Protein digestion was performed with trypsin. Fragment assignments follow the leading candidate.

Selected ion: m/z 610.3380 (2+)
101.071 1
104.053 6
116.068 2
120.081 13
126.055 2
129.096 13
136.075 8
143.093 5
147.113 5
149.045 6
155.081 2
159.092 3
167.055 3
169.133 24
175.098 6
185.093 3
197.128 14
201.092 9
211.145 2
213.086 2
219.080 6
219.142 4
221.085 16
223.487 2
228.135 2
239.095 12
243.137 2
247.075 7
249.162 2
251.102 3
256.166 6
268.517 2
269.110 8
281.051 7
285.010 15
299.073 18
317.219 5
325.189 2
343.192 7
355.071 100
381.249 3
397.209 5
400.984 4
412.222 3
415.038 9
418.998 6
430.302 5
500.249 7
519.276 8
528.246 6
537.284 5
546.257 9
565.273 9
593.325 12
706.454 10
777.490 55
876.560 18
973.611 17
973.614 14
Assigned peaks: 147.113 is y1 +K, 317.219 is y3 +GL, 430.302 is y4 +L, 706.454 is y6 +LY, 777.490 is y7 +A, 876.560 is y8 +V, 973.611 is y9 +P, 247.075 is b2 +MD, 219.080 is a2, 381.249 is int PVAL, 104.053 is immonium M, 136.075 is immonium Y
Shortlist:
  MDPVALYLGLK: good, 90%
Molecular formula: C57H94N12O15S
Precursor mass error: -5.6 ppm
Matched intensity: 26%
Bond coverage: 7 of 10
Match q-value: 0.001
Precursor neutral mass: 1218.661 Da
Stretches of unproven order: M1-D2, L6-Y7, G9-L10